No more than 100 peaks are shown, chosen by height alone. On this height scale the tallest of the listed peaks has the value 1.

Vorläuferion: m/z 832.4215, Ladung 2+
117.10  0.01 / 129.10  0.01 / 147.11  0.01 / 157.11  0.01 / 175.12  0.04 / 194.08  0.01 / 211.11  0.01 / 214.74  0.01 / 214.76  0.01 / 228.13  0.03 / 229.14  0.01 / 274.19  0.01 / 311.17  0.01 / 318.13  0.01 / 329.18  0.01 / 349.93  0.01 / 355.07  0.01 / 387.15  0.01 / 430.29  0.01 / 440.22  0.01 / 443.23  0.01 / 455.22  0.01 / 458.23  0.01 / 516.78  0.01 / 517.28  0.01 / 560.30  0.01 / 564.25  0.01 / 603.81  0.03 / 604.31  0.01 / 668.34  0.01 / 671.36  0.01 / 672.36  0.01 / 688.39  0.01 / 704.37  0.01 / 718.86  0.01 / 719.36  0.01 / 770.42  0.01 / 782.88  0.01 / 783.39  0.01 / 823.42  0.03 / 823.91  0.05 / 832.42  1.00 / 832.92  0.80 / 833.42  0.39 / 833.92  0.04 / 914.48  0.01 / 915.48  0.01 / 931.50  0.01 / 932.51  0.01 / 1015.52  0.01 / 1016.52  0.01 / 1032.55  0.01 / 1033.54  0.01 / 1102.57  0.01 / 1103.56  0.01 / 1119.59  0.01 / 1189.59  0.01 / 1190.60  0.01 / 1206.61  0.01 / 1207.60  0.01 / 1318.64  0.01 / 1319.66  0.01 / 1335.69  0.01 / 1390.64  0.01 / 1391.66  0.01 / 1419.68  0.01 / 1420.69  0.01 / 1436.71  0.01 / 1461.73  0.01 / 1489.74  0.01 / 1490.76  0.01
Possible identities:
1. VQTESSTGSVGSNRVR (prob. 99%)
Modified residues: none | Molecular formula: C65H114N24O27 | Calculated mass: 1662.8285 Da | Precursor mass error: -0.0 ppm | Intensity explained: 98% | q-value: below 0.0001 | Protein: Protein pelota homolog (Pelo, Q80X73) | Protein positions: 47-62 | Species: Mus musculus | Order not shown by the fragments: G8-V10, G11-N13
Matched peaks: y1-18 (157.11), y1 (175.12), b2-17 (211.11), b2 (228.13), b2+i (229.14), y2 (274.19), b3-18 (311.17), int(TES) (318.13), b3 (329.18), y3 (430.29), b4-18 (440.22), b4 (458.23), y10^2 (516.78), y10^2+i (517.28), y11^2 (560.30), y12^2 (603.81), y12^2+i (604.31), y13^2 (668.34), y6-17 (671.36), y6-17+i (672.36), y6 (688.39), y14^2 (718.86), y14^2+i (719.36), y7-17 (770.42), y15^2 (782.88), y15^2+i (783.39), parent-18^2 (823.42), parent-17^2 (823.91), parent^2 (832.42), parent^2+i (832.92), parent^2+2i (833.42), parent^2+3i (833.92), y9-17 (914.48), y9 (931.50), y10-17 (1015.52), y10-17+i (1016.52), y10 (1032.55), y10+i (1033.54), y11-17 (1102.57), y11 (1119.59), y12-17 (1189.59), y12-17+i (1190.60), y12 (1206.61), y13-17 (1318.64), y13 (1335.69), b14 (1390.64), y14-17 (1419.68), y14-17+i (1420.69), y14 (1436.71), a15 (1461.73), b15 (1489.74)

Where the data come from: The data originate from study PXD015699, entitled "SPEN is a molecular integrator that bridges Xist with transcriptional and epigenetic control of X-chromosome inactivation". Organism: Mus musculus. Proteolytic enzyme: trypsin. Instrument and fragmentation method: Q Exactive HF-X, HCD.